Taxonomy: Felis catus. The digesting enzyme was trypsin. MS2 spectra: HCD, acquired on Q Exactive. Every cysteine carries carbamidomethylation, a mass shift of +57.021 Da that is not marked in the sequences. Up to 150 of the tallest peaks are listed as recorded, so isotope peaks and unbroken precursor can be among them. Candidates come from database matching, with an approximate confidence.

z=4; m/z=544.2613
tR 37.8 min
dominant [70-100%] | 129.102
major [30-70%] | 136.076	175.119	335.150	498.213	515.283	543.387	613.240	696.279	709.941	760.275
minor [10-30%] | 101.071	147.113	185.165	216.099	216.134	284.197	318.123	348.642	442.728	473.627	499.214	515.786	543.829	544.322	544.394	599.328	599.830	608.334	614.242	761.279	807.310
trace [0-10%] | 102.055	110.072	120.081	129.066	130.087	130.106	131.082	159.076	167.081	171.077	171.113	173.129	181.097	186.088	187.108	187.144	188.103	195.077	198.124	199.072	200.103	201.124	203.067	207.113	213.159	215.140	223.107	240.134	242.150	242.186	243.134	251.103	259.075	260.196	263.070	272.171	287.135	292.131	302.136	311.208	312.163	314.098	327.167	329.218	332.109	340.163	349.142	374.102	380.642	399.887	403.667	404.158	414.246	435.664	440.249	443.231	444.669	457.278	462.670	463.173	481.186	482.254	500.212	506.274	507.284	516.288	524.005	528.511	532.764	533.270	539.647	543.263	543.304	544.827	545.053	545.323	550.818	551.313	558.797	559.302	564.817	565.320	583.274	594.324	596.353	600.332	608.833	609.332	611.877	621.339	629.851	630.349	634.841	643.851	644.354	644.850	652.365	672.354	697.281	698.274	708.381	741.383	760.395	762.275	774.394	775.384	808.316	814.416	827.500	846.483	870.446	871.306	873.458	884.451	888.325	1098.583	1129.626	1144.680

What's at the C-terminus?
R, that is, arginine.

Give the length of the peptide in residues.
Number of residues: 18.

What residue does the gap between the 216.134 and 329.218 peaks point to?
The gap amounts to 113.084; the matching residue is leucine or isoleucine (L/I) at residue mass 113.084.

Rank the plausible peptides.
SKIQKLESDVSAQM(+15.99)DYCR (prob. 99%)

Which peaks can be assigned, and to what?
613.240 y4, 136.076 immonium Y, 498.213 y3, 335.150 y2, 515.283 b9++, 175.119 y1, 696.279 y5-CH4SO, 760.275 y5, 216.134 b2, 101.071 immonium Q, 614.242 y4 M+1, 599.830 b11-H2O++ M+1, 599.328 b11-H2O++, 348.642 y5-CH4SO++, 515.786 b9++ M+1, 499.214 y3 M+1, 761.279 y5 M+1, 608.334 b11++, 318.123 y2-NH3, 435.664 y6-H2O++, 440.249 b4-NH3, 564.817 b10++, 871.306 y6-NH3, 634.841 b12-H2O++, 187.108 internal-VS, 644.354 b12++ M+1, 457.278 b4, 198.124 b2-H2O, 697.281 y5-CH4SO M+1, 329.218 b3, 516.288 b9++ M+2, 242.150 internal-IQ, 159.076 internal-SA, 131.082 internal-SA-CO, 643.851 b12++, 380.642 y5++, 311.208 b3-H2O, 203.067 internal-SD, 600.332 b11-H2O++ M+2, 302.136 internal-SDV, 827.500 b7, 242.186 internal-KI, 609.332 b11++ M+2, 349.142 y5-CH4SO++ M+1, 102.055 immonium E, 200.103 internal-AQ, 608.833 b11++ M+1, 263.070 internal-M(+15.99)D, 215.140 internal-LE-CO, 287.135 internal-SAQ, 332.109 internal-ESD, 481.186 y3-NH3, 444.669 y6++, 644.850 b12++ M+2, 243.134 internal-LE, 565.320 b10++ M+1, 314.098 internal-ESD-H2O, 506.274 b9-H2O++